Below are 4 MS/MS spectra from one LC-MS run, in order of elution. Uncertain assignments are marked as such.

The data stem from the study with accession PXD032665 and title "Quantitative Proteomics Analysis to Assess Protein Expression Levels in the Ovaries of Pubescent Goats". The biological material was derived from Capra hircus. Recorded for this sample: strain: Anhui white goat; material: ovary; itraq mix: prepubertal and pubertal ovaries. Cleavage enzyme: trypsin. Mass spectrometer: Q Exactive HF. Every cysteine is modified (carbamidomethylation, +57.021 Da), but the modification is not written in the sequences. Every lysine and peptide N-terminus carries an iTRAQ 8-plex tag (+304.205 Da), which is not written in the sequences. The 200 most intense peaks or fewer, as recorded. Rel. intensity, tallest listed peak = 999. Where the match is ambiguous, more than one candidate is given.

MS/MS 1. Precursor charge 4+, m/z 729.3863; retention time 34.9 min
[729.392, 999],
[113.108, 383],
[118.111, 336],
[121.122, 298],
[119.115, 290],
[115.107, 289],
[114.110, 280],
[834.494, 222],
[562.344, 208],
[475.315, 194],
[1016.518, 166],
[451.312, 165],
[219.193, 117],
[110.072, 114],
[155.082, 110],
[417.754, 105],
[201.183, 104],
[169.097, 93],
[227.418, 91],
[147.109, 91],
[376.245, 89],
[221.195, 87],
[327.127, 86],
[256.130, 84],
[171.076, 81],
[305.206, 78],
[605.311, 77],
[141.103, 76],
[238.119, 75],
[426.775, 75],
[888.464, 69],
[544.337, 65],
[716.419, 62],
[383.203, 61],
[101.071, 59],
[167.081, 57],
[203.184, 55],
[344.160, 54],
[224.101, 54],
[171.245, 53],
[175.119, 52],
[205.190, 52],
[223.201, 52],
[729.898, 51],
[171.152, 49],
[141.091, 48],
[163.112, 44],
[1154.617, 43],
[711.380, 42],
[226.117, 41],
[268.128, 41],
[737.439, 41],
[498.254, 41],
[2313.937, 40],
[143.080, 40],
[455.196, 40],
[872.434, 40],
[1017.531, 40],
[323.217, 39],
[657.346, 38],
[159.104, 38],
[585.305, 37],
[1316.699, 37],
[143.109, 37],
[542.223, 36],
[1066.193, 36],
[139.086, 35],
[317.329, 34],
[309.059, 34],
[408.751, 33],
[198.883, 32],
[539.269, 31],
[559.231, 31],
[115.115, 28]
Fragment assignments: none
First choice: no reliable match

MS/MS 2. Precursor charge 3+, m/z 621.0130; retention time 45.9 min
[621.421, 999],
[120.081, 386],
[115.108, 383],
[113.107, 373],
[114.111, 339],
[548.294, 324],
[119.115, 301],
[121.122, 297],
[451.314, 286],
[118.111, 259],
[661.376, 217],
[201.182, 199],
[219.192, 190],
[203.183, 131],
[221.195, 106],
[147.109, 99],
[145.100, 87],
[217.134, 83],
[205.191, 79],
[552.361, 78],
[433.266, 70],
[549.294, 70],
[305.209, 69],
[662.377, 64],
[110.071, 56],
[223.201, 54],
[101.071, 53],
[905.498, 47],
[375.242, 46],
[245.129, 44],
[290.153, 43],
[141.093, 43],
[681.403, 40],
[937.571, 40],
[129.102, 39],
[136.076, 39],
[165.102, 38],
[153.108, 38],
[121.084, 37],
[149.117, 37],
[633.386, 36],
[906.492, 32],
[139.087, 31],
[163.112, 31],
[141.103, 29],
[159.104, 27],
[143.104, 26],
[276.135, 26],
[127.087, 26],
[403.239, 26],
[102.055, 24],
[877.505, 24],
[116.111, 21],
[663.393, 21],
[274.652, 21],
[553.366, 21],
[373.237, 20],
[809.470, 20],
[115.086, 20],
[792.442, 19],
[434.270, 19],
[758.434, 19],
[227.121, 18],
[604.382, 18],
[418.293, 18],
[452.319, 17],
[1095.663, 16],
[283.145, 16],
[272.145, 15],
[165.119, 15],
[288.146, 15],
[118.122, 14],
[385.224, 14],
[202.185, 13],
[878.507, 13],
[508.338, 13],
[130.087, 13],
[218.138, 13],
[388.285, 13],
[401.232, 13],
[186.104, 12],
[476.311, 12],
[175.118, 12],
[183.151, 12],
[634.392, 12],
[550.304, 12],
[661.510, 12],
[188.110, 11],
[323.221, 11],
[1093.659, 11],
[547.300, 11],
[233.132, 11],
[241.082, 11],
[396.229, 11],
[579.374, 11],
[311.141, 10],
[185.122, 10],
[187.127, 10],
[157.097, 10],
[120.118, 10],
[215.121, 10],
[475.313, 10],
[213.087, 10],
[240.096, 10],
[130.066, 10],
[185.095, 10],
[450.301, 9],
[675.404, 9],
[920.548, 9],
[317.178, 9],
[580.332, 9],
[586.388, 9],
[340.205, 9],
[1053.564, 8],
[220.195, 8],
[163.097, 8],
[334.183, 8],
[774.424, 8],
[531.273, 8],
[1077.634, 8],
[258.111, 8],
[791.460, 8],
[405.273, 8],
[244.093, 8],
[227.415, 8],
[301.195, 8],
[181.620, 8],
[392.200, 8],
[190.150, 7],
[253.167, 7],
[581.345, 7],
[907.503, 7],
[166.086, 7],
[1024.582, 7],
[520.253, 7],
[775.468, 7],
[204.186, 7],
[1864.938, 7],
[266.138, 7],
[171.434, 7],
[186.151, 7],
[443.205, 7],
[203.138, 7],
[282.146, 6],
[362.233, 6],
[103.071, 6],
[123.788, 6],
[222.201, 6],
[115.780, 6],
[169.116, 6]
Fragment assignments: 101.07 -> imm Q, 102.06 -> imm E, 113.11 -> reporter ion, 114.11 -> reporter ion, 115.11 -> reporter ion, 116.11 -> reporter ion, 118.11 -> reporter ion, 118.12 -> reporter ion, 119.12 -> reporter ion, 120.12 -> reporter ion, 121.12 -> reporter ion, 305.21 -> cleaved tag, 396.23 -> y(4)-H2O^2, 405.27 -> a(1), 433.27 -> b(1), 434.27 -> b(1) isotope, 451.31 -> y(1), 452.32 -> y(1) isotope, 520.25 -> int PFFQ, 531.27 -> b(2)-NH3, 548.29 -> b(2), 549.29 -> b(2) isotope, 552.36 -> y(2), 553.37 -> y(2) isotope, 633.39 -> a(3), 634.39 -> a(3) isotope, 661.38 -> b(3), 662.38 -> b(3) isotope, 663.39 -> y(3)-H2O, 681.40 -> y(3), 758.43 -> b(4), 792.44 -> y(4)-NH3, 877.51 -> a(5), 878.51 -> a(5) isotope, 905.50 -> b(5)
First choice: QDLPFFQETK, near certain, 99%
Modifications: only the fixed ones
Molecular formula: C72[13C]14H133N19[15N]2O24
Matched intensity: 47%
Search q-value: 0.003

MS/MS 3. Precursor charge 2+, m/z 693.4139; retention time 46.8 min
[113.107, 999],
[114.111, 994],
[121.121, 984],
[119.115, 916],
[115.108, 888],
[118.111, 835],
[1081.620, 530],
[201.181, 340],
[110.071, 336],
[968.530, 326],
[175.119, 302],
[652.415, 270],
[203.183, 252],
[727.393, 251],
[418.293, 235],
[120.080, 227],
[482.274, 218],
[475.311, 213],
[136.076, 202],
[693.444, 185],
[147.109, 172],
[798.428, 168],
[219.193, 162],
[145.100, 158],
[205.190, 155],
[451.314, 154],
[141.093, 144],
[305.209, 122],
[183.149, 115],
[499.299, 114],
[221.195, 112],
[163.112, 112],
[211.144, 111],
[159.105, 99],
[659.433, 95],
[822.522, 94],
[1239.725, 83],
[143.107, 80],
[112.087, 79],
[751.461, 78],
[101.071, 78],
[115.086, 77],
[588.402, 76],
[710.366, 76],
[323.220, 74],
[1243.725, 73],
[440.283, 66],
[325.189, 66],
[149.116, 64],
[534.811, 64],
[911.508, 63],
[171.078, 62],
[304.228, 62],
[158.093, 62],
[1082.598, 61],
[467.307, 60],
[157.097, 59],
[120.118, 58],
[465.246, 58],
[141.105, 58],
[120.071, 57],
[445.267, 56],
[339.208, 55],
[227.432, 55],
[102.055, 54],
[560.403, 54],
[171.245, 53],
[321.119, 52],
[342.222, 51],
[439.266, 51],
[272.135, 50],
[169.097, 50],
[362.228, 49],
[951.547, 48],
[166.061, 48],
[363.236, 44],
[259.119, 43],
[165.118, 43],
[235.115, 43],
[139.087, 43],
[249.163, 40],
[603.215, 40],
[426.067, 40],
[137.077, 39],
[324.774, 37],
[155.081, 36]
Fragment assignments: 112.09 -> imm R-NH3, 113.11 -> reporter ion, 114.11 -> reporter ion, 115.11 -> reporter ion, 118.11 -> reporter ion, 119.12 -> reporter ion, 120.12 -> reporter ion, 121.12 -> reporter ion, 158.09 -> y(1)-NH3, 175.12 -> y(1), 272.14 -> y(2)-NH3, 305.21 -> cleaved tag, 325.19 -> int PLN, 418.29 -> b(1), 475.31 -> b(2), 482.27 -> y(4)-NH3, 499.30 -> y(4), 560.40 -> a(3), 588.40 -> b(3), 659.43 -> b(4), 710.37 -> y(6)-NH3, 727.39 -> y(6), 798.43 -> y(7), 911.51 -> y(8), 968.53 -> y(9)
First choice: LGIAPMPLNR, very likely, 90%
Modifications: only the fixed ones
Molecular formula: C55[13C]7H108N17[15N]O15S
Matched intensity: 57%
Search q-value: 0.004

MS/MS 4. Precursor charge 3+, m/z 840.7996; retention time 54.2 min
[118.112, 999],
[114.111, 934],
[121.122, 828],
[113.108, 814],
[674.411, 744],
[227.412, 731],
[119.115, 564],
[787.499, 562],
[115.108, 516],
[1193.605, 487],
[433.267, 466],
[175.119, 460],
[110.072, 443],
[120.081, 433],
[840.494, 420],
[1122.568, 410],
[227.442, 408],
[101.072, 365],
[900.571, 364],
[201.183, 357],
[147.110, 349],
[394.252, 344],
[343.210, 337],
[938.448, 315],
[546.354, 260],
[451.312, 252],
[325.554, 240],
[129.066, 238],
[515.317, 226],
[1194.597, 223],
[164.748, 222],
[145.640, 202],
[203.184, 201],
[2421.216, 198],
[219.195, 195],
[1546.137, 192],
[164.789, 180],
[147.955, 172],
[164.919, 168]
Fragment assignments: 101.07 -> imm Q, 110.07 -> imm H, 113.11 -> reporter ion, 114.11 -> reporter ion, 115.11 -> reporter ion, 118.11 -> reporter ion, 119.12 -> reporter ion, 121.12 -> reporter ion, 175.12 -> y(1), 343.21 -> y(3), 433.27 -> b(1), 546.35 -> b(2), 674.41 -> b(3), 787.50 -> b(4), 900.57 -> b(5), 938.45 -> y(8), 1122.57 -> y(10), 1193.61 -> y(11)
First choice: QIQLLEAQVAALEQNHSPAR, near certain, 99%
Modifications: only the fixed ones
Molecular formula: C102[13C]7H182N33[15N]O34
Matched intensity: 62%
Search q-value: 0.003